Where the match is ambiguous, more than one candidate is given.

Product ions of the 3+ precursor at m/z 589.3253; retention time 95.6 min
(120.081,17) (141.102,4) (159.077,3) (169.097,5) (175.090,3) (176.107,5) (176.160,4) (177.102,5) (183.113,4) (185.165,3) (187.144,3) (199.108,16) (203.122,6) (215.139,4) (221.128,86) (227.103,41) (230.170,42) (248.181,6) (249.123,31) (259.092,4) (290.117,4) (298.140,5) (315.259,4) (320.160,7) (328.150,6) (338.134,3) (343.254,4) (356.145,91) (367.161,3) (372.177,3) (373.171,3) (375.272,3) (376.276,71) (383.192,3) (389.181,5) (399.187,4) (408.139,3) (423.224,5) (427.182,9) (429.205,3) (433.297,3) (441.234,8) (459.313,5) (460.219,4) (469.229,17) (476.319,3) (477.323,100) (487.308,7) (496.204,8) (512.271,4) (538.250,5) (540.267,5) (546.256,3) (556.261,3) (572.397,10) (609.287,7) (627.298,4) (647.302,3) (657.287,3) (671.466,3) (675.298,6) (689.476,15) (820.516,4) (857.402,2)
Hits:
1. TFAPEEISAMVLTK[TMT6plex] (99%)
Molecular formula: C77[13C]4H133N16[15N]O24S; Monoisotopic mass: 1764.9535 Da; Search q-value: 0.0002
Explained peaks: 376.28 (y1 +K[TMT6plex]), 477.32 (y2 +T), 689.48 (y4 +VL), 820.52 (y5 +M), 249.12 (b2 +TF), 320.16 (b3 +A), 546.26 (b5 +PE), 675.30 (b6 +E), 459.31 (y2-H2O), 572.40 (y3-H2O), 671.47 (y4-H2O), 657.29 (b6-H2O), 857.40 (b8-H2O), 221.13 (a2), 647.30 (a6), 141.10 (int. AP-CO), 159.08 (int. SA), 169.10 (int. AP), 187.14 (int. LT-CO), 199.11 (int. PE-CO), 215.14 (int. LT), 227.10 (int. PE), 259.09 (int. EE), 290.12 (int. SAM), 298.14 (int. APE), 338.13 (int. PEE-H2O), 356.15 (int. PEE), 372.18 (int. EEI), 427.18 (int. APEE), 469.23 (int. PEEI), 556.26 (int. PEEIS), 627.30 (int. PEEISA), 120.08 (immonium F), 230.17 (intact tag)

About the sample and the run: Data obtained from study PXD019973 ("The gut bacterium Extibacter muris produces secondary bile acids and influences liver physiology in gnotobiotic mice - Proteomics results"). Sample organism: Mus musculus. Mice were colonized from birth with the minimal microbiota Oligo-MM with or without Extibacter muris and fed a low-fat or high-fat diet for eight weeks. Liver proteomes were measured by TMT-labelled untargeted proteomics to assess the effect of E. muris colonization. The sample: material: liver. Enzymatic digestion was performed using trypsin. The experiment used Q Exactive HF as its mass spectrometer.